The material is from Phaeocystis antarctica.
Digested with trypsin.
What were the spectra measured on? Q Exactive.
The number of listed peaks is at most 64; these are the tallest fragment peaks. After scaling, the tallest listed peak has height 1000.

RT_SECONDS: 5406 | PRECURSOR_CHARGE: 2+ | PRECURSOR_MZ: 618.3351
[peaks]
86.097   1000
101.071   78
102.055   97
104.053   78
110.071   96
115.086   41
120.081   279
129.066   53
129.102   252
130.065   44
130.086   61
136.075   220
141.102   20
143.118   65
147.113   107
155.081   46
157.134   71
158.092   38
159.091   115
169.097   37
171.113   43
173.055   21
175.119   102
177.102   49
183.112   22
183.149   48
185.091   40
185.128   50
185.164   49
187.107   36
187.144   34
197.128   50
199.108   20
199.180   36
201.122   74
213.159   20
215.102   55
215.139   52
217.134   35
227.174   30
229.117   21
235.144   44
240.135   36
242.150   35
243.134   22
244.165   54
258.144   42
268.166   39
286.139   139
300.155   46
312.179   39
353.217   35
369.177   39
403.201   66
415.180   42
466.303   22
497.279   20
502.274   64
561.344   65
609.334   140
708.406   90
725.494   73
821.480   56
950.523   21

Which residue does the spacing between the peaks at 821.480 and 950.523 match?
The spacing comes out at 129.043. That corresponds to glutamate (E), residue mass 129.043.

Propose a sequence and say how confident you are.
DGLELVGYLTR - 99%

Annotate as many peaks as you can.
imm L/I at 86.097, imm Y at 136.075, y5 at 609.334, b3 at 286.139, y1 at 175.119, imm E at 102.055, y6 at 708.406, y7 at 821.480, int GLE at 300.155, a3 at 258.144, b4 at 415.180, y1-NH3 at 158.092, y8 at 950.523, b2 at 173.055

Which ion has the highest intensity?
m/z 86.097: imm L/I, the immonium ion of leucine or isoleucine.